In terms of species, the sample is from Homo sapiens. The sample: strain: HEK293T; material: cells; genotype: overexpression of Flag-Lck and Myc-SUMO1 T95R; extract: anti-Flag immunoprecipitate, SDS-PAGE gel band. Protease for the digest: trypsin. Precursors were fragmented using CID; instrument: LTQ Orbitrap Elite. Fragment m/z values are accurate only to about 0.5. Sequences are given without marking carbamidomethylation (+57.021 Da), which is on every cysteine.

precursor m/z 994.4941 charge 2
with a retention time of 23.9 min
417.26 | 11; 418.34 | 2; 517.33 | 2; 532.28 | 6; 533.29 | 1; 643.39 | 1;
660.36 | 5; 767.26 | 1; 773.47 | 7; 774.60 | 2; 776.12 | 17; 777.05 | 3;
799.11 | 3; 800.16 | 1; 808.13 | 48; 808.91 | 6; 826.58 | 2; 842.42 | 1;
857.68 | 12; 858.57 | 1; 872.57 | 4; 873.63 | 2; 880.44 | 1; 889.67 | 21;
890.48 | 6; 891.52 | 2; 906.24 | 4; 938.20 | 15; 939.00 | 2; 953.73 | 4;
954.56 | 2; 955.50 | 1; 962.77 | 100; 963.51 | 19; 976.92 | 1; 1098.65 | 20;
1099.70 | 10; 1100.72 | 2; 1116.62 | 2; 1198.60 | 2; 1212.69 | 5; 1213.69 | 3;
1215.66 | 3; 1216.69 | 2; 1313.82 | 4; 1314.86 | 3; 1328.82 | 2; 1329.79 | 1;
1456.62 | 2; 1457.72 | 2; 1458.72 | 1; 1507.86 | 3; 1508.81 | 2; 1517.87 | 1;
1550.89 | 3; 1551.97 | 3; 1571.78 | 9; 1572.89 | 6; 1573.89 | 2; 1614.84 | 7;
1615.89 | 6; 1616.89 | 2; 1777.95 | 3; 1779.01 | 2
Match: IPYPGM[Oxidation]TNPEVIQN[Deamidated]LER - probable
PTMs: oxidation on M6 and deamidation on N14
Molecular formula: C87H138N22O29S
Calculated monoisotopic mass: 1986.9721 Da
Precursor error: +0.8 ppm
Intensity explained: 52%
Protein: Tyrosine-protein kinase Lck (LCK, P06239)
Position in protein: 439-455
Organism: Homo sapiens
Measured neutral mass: 1986.974 Da
Annotated peaks:
- y14^2, 808.13
- y15^2, 889.67
- y9, 1098.65
- y16^2, 938.20
- y3, 417.26
- y9 13C, 1099.70
- b14, 1571.78
- y6, 773.47
- y14, 1614.84
- y4, 532.28
- b8, 890.48
- y14 13C, 1615.89
- b14 13C, 1572.89
- y5, 660.36
- y10, 1212.69
- y7, 872.57
- y11, 1313.82
- y14-H2O^2, 799.11
- b11, 1215.66
- y15, 1777.95
- y10 13C, 1213.69
- y11 13C, 1314.86
- b12, 1328.82
- y6 13C, 774.60
- b11-NH3, 1198.60
- b11 13C, 1216.69
- y7 13C, 873.63
- y3 13C, 418.34
- b8 13C, 891.52
- y15 13C, 1779.01
- b12 13C, 1329.79
- y4 13C, 533.29